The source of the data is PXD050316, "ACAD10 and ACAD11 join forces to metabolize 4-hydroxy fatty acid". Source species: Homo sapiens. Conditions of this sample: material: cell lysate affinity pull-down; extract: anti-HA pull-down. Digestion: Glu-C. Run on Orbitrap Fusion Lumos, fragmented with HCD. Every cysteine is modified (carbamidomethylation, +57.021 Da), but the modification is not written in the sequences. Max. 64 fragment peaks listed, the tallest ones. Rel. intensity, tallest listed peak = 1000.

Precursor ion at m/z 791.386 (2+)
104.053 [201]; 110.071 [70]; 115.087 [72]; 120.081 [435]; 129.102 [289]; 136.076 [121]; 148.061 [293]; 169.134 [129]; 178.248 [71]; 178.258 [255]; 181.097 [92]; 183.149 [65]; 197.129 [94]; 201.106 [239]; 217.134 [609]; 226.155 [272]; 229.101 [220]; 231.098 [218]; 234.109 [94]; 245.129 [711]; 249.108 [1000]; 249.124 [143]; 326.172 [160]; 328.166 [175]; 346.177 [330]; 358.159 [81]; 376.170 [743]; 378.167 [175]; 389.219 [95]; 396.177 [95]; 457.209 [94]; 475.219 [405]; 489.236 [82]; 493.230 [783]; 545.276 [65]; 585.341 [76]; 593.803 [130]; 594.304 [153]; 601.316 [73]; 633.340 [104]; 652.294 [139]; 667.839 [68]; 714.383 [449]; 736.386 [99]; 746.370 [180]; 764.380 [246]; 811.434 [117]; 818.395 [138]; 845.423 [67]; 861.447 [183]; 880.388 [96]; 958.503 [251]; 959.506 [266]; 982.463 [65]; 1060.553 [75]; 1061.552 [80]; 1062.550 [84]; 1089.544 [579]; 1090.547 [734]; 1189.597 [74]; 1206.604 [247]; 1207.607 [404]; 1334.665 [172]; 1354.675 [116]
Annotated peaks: y1 148.061 | y2 249.108 | y3 396.177 | y4 493.230 | y7 818.395 | y10 1206.604 | b2 229.101 | b3 376.170 | b5 601.316 | b6 764.380 | b9 1089.544 | b9++ 545.276 | b10++ 593.803 | y2-H2O 231.098 | y3-H2O 378.167 | y4-H2O 475.219 | b3-H2O 358.159 | b6-H2O 746.370 | a2 201.106 | a6 736.386 | a9 1061.552 | int PV-CO 169.134 | int PV 197.129 | int PF-CO 217.134 | int PK 226.155 | int PF 245.129 | int FT 249.124 | int PVE 326.172 | int PFT-H2O 328.166 | int PFT 346.177 | int PKY 389.219 | int YPVE 489.236 | int PKYPV 585.341 | int PFPKY 633.340 | int PKYPVE 714.383 | immonium M 104.053 | immonium F 120.081 | immonium Y 136.076 | b10++ isotope 594.304 | a9 isotope 1062.550 | b9 isotope 1090.547
Proposed peptide: MPFPKYPVEPFTE (99%)
Calculated mass: 1580.7585 Da
Bond coverage: 8 of 12
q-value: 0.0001
Protein's organism: Bos taurus
Order taken from the database: M1-P2, P4-K5, P7-E9